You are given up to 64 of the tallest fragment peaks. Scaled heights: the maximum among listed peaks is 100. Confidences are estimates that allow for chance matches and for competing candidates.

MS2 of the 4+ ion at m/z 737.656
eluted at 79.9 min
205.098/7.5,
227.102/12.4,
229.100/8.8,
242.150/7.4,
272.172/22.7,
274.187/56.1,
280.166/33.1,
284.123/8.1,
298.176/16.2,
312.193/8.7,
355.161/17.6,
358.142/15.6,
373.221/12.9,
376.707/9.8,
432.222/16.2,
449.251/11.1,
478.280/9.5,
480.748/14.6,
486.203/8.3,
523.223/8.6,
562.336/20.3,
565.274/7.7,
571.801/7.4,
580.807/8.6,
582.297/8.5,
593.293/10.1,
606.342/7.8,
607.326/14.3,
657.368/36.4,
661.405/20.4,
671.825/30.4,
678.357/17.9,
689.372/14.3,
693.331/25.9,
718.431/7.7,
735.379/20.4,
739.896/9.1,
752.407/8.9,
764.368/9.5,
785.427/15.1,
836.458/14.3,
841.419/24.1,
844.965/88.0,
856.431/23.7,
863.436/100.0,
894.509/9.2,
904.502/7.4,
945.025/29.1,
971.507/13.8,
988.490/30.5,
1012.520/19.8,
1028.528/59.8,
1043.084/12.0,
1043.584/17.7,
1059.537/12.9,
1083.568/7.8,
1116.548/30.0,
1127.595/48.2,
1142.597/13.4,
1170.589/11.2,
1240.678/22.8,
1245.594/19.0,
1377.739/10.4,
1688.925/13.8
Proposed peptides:
1. AVAVHQEQPVTVPLTHLVGWQGNLTPR (confidence 99%)
Elemental formula: C133H211N39O37; Theoretical neutral mass: 2946.5828 Da; Source protein: TPR domain protein (MXAN_4627, Q1D3I0); Position in protein: 440-466; Residues the ladder does not order: A1-A3, V4-H5, P13-L14, G22-L24, P26-R27
What each peak is:
205.098/7.5 [?],
227.102/12.4 [?],
229.100/8.8 [?],
242.150/7.4 [b3],
272.172/22.7 [y2],
274.187/56.1 [?],
280.166/33.1 [int. PVT-H2O],
284.123/8.1 [?],
298.176/16.2 [int. PVT],
312.193/8.7 [int. PLT],
355.161/17.6 [int. EQP],
358.142/15.6 [?],
373.221/12.9 [y3],
376.707/9.8 [?],
432.222/16.2 [b8++],
449.251/11.1 [int. PLTH],
478.280/9.5 [b5],
480.748/14.6 [b9++],
486.203/8.3 [?],
523.223/8.6 [int. HQEQ],
562.336/20.3 [int. PLTHL],
565.274/7.7 [?],
571.801/7.4 [b11-H2O++],
580.807/8.6 [b11++],
582.297/8.5 [?],
593.293/10.1 [?],
606.342/7.8 [b6],
607.326/14.3 [?],
657.368/36.4 [y6],
661.405/20.4 [int. PLTHLV],
671.825/30.4 [?],
678.357/17.9 [?],
689.372/14.3 [y12++],
693.331/25.9 [?],
718.431/7.7 [?],
735.379/20.4 [b7],
739.896/9.1 [y13++],
752.407/8.9 [?],
764.368/9.5 [?],
785.427/15.1 [y7],
836.458/14.3 [y15-NH3++],
841.419/24.1 [?],
844.965/88.0 [y15++],
856.431/23.7 [?],
863.436/100.0 [b8],
894.509/9.2 [?],
904.502/7.4 [?],
945.025/29.1 [y17++],
971.507/13.8 [y8],
988.490/30.5 [?],
1012.520/19.8 [?],
1028.528/59.8 [y9],
1043.084/12.0 [y19++],
1043.584/17.7 [y19++ iso1],
1059.537/12.9 [?],
1083.568/7.8 [?],
1116.548/30.0 [?],
1127.595/48.2 [y10],
1142.597/13.4 [b11-H2O],
1170.589/11.2 [?],
1240.678/22.8 [y11],
1245.594/19.0 [?],
1377.739/10.4 [y12],
1688.925/13.8 [y15]

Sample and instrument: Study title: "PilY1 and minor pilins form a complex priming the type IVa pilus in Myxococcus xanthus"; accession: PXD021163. Sample organism: Myxococcus xanthus DK 1622. Sample conditions: strain: DK1622 derivative. The proteins were cleaved with trypsin. The spectra were recorded on Q Exactive.